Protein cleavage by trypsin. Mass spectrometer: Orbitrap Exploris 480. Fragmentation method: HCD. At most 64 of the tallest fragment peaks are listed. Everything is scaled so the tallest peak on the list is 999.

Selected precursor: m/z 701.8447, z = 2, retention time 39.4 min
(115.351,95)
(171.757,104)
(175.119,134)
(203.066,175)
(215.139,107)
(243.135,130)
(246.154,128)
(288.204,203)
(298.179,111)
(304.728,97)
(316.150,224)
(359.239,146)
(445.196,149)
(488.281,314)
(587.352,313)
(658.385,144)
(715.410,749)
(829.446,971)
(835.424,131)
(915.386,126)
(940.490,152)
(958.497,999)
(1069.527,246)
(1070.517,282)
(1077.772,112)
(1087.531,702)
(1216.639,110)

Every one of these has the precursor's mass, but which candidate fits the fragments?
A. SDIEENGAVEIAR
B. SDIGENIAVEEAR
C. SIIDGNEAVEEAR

SDIEENGAVEIAR, listed as A.

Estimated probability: 99%
Peak annotations:
  175.12 y1
  203.07 b2
  215.14 internal IE-CO
  243.14 internal IE
  246.15 y2
  316.15 b3
  359.24 y3
  445.20 b4
  488.28 y4
  587.35 y5
  658.39 y6
  715.41 y7
  829.45 y8
  940.49 y9-H2O
  958.50 y9
  1069.53 y10-H2O
  1070.52 y10-NH3
  1087.53 y10